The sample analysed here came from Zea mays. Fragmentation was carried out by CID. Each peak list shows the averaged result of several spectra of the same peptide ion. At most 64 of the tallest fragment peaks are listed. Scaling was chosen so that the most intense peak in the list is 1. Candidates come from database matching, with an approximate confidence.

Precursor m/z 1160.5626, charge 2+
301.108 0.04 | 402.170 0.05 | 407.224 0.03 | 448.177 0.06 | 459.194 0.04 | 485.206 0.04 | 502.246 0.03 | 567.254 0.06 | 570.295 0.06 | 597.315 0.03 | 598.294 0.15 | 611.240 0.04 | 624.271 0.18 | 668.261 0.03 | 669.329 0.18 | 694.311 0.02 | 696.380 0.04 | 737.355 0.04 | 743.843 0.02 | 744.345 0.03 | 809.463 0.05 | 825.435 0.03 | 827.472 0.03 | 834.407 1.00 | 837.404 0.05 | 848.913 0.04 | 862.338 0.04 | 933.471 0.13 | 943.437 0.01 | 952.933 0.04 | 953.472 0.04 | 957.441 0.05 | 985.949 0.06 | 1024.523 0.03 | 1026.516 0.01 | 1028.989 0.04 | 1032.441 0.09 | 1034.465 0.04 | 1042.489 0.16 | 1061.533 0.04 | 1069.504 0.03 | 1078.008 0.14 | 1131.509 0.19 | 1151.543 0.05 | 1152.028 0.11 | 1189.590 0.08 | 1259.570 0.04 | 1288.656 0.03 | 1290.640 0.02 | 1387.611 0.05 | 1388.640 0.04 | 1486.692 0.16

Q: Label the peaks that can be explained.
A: 301.108 -> b3, 402.170 -> C(cam)GLA internal, 407.224 -> y4, 448.177 -> b4, 485.206 -> PLGC(cam)G internal, 567.254 -> y5, 598.294 -> PLGC(cam)GL internal, 611.240 -> b5, 624.271 -> y6, 668.261 -> b6, 694.311 -> b14++, 737.355 -> y7, 743.843 -> b15++, 744.345 -> b15++ iso1, 834.407 -> y8, 848.913 -> b17++, 862.338 -> b8, 933.471 -> y9, 957.441 -> b19++, 985.949 -> b20++, 1032.441 -> b10, 1042.489 -> b21++, 1061.533 -> y10, 1069.504 -> b22-NH3++, 1078.008 -> b22++, 1131.509 -> b11, 1151.543 -> prec-H2O++, 1152.028 -> prec-NH3++, 1189.590 -> y12, 1259.570 -> b13, 1288.656 -> y13, 1387.611 -> b14, 1486.692 -> b15

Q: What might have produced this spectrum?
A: DANFYGGHGIVGAQVPLGC(cam)GLAF
Assignment confidence: firm, 99%
Runners-up: none close